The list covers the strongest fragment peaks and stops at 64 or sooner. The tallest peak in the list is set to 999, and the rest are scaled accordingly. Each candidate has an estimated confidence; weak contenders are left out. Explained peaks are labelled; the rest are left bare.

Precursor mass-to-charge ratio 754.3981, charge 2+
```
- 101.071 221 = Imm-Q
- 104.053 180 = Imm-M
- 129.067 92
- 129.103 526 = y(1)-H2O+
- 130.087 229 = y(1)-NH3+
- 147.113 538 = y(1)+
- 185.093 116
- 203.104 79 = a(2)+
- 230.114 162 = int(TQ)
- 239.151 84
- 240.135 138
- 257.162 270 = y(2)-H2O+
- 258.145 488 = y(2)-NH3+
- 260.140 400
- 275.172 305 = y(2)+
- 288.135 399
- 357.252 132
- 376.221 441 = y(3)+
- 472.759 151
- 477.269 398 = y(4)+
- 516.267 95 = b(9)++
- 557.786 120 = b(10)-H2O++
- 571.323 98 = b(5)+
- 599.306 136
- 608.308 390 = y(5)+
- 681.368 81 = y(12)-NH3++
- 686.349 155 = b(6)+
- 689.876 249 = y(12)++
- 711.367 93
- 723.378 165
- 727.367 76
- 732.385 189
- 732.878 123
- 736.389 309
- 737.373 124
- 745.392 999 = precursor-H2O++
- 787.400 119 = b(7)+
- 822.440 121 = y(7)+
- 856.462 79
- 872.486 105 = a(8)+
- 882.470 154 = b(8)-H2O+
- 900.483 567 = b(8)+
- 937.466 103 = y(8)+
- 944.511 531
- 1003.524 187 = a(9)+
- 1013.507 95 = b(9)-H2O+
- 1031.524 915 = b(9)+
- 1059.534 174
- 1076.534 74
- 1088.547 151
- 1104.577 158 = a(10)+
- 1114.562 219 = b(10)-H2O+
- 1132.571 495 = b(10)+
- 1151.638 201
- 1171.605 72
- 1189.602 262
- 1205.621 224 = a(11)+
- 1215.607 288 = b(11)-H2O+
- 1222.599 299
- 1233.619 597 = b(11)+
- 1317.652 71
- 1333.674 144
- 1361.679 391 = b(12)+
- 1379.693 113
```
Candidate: ETALRDTLMTTQK (confident, 99%)
Elemental formula: C62H110N18O23S
Calculated monoisotopic mass: 1506.7712 Da
Intensity explained: 69%
Protein: Cell division initiation protein DivIVA (divIVA, Q72CB0)
Residues: 64-76
Residues the ladder does not order: T2-R5

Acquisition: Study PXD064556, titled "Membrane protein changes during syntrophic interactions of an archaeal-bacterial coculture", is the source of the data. The study's record names Nitratidesulfovibrio vulgaris str. Hildenborough and Methanococcus maripaludis S2. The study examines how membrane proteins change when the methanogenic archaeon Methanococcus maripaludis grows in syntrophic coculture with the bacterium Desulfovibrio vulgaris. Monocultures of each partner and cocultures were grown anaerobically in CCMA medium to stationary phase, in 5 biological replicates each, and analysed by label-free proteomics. Conditions of this sample: material: whole cells; medium: CCMA medium, anaerobic, 37 °C; time: stationary phase. The enzyme used for digestion was trypsin. Acquisition details: instrument Orbitrap Exploris 480, fragmentation HCD.